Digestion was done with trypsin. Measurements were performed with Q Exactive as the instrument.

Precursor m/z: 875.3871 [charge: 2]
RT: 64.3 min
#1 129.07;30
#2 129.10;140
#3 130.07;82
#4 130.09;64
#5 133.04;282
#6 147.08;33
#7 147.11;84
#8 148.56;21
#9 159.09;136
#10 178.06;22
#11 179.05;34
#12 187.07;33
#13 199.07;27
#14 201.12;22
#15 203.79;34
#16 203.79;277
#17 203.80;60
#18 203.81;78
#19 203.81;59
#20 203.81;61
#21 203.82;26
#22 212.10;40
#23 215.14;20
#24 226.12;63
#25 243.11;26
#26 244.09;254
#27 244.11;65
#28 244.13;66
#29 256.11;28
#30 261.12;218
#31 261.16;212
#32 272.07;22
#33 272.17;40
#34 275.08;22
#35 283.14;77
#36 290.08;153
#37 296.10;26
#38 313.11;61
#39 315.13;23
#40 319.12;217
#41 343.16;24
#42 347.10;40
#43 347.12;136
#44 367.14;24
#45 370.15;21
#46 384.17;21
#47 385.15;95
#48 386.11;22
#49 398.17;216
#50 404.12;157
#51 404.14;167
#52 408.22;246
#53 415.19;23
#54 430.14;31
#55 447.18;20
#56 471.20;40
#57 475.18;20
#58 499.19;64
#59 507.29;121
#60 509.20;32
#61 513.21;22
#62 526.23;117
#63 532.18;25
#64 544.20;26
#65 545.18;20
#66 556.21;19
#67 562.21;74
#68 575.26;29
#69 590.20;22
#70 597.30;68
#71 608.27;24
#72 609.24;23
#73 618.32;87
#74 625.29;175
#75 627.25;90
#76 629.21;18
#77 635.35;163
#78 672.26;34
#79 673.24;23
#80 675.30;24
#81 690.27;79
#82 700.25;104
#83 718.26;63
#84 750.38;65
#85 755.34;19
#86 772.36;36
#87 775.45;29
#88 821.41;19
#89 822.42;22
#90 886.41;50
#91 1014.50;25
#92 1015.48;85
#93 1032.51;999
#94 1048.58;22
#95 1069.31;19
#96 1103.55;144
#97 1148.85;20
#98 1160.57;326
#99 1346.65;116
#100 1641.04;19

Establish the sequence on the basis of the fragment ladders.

The neutral mass calculated from the precursor m/z 875.3871 and charge 2+ is 1748.760 Da.

y ions: C-terminus first, starting mass water plus a proton (19.018):
y1 147.11: +128.09 = K
y2 261.16: +114.05 = N
y3 408.22: +147.06 = F
y4 507.29: +99.07 = V
y5 635.35: +128.06 = Q
y6 750.38: +115.03 = D
y7 821.41: +71.03 = A
y9 1032.51: +211.10 = perhaps N + P (order unknown)
y10 1103.55: +71.04 = A
y11 1160.57: +57.02 = G
y12 1346.65: +186.08 = W
Spacing between the final y ion and MH+: 403.12 = a gap, not read here

b series, read from the N-terminus, beginning at a proton (1.007):
b? 244.09: +243.08 = perhaps D + Q, or E + N, or G + W (order unknown)
b? 404.12: +160.03 = C(+57.02)
b? 590.20: +186.08 = W
b? 718.26: +128.06 = perhaps Q, or A + G (order unknown)

Sequence with mass gaps: [243.08 Da]C[+57.0215]WGA[211.10 Da]ADQVFNK.

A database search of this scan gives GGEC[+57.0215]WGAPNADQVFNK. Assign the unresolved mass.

The gap of 243.08 is GGE, calculated 243.086.
The gap of 211.10 is PN, calculated 211.096.
Its calculated mass is 1748.758 Da, and the precursor gives 1748.760.

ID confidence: very high, 99%
Peak identities:
int. GA 129.07
y1-H2O+ 129.10
y1-NH3+ 130.09
imm. C(cam) 133.04
y1+ 147.11
imm. W 159.09
int. GE 187.07
int. PN 212.10
int. GAP 226.12
b3+ 244.09
int. WG 244.11
y2-NH3+ 244.13
y2+ 261.16
int. EC[+57.0215]-H2O 272.07
int. APN 283.14
int. EC[+57.0215] 290.08
int. ADQ 315.13
int. C[+57.0215]W-CO 319.12
int. DQV 343.16
int. GEC[+57.0215] 347.10
int. C[+57.0215]W 347.12
b4-H2O+ 386.11
int. PNAD 398.17
b4+ 404.12
int. C[+57.0215]WG 404.14
y3+ 408.22
int. C[+57.0215]WGA 475.18
y4+ 507.29
int. PNADQ 526.23
a5+ 562.21
b5+ 590.20
y5-NH3+ 618.32
int. PNADQV 625.29
b6-H2O+ 629.21
y5+ 635.35
a7+ 690.27
b7-H2O+ 700.25
b7+ 718.26
y6+ 750.38
y7+ 821.41
y9-H2O+ 1014.50
y9-NH3+ 1015.48
y9+ 1032.51
y10+ 1103.55
y11+ 1160.57
y12+ 1346.65